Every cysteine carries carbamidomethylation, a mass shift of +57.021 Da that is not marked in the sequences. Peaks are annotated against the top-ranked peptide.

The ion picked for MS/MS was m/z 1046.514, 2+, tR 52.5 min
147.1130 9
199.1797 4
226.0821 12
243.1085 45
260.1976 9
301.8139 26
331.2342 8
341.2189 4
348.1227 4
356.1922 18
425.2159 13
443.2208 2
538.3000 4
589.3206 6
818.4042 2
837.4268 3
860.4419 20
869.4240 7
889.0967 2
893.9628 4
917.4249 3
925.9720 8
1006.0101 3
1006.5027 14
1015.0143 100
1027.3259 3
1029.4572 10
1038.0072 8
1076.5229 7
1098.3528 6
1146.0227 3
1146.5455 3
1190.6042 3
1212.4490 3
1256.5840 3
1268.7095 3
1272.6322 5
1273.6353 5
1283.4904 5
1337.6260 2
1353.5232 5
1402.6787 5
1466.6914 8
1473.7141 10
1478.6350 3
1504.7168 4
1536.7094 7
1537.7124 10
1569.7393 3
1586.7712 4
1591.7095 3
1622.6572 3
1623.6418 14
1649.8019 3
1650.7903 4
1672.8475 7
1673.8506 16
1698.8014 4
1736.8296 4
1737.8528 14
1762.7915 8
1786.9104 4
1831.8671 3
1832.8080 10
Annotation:
y(1)	147.1130
y(2)	260.1976
y(3)	331.2342
y(5)	589.3206
y(7)	860.4419
y(9)	1076.5229
y(13)	1536.7094
y(14)	1649.8019
y(15)	1736.8296
b(2)	243.1085
b(3)	356.1922
b(4)	443.2208
b(16)	1832.8080
y(11)-CH4SO	1272.6322
b(2)-NH3	226.0821
b(4)-H2O	425.2159
b(5)-H2O	538.3000
parent-NH3++	1038.0072
int(AEM[Oxidation])	348.1227
y(11)-CH4SO iso1	1273.6353
y(13) iso1	1537.7124
Peptide call: NQISLAEM[Oxidation]ITDRDEEALK
ID confidence: very high, 99%
Elemental formula: C86H146N24O34S | Share of listed intensity explained: 38% | Cleavages seen: 10 of 17 | Protein's organism: Sordaria macrospora | Neutral mass: 2091.013 Da | Order not shown by the fragments: N1-Q2, A6-I9, T10-D11, R12-D13

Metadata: Source organism: Sordaria macrospora. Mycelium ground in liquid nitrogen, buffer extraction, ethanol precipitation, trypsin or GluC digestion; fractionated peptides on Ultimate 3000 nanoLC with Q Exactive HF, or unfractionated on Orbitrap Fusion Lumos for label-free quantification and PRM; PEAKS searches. Recorded for this sample: strain: R19027 (wild type); genotype: wild type; genome: PRJNA391581; material: mycelium; time: 7 days; medium: BMM liquid medium; method: trypsin digestion, pH 8. The proteins were cleaved with trypsin.